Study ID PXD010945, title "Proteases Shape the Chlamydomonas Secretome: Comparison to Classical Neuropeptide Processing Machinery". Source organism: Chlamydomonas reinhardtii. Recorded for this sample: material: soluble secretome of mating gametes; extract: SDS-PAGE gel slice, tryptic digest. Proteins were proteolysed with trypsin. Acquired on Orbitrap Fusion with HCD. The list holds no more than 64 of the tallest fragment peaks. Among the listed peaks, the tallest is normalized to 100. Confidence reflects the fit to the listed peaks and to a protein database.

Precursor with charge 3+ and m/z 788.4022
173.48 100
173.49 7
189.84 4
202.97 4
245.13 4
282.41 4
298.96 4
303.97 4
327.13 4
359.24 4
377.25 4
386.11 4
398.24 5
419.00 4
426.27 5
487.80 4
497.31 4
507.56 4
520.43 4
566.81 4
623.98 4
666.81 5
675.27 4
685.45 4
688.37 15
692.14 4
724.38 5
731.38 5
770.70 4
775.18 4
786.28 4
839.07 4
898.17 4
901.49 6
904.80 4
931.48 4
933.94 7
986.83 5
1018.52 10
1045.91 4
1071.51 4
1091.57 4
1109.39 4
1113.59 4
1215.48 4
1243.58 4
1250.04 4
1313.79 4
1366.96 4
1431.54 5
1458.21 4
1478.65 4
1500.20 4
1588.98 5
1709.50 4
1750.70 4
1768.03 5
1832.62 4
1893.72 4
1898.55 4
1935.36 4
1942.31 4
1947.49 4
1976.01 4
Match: AVLAAAPNDPAGWNNLGNASGGLGR
Confidence: tentative, 60%
Observed mass: 2362.185 Da
Marked peaks:
173.48 100 ?
173.49 7 ?
189.84 4 ?
202.97 4 ?
245.13 4 ?
282.41 4 ?
298.96 4 ?
303.97 4 ?
327.13 4 ?
359.24 4 ?
377.25 4 ?
386.11 4 ?
398.24 5 ?
419.00 4 ?
426.27 5 b5
487.80 4 ?
497.31 4 b6
507.56 4 ?
520.43 4 ?
566.81 4 ?
623.98 4 ?
666.81 5 ?
675.27 4 ?
685.45 4 ?
688.37 15 ?
692.14 4 ?
724.38 5 ?
731.38 5 y8
770.70 4 ?
775.18 4 ?
786.28 4 ?
839.07 4 ?
898.17 4 ?
901.49 6 y10
904.80 4 ?
931.48 4 ?
933.94 7 y19++
986.83 5 ?
1018.52 10 ?
1045.91 4 ?
1071.51 4 ?
1091.57 4 ?
1109.39 4 ?
1113.59 4 ?
1215.48 4 ?
1243.58 4 ?
1250.04 4 ?
1313.79 4 ?
1366.96 4 ?
1431.54 5 ?
1458.21 4 ?
1478.65 4 ?
1500.20 4 ?
1588.98 5 ?
1709.50 4 ?
1750.70 4 ?
1768.03 5 ?
1832.62 4 ?
1893.72 4 ?
1898.55 4 ?
1935.36 4 ?
1942.31 4 ?
1947.49 4 ?
1976.01 4 ?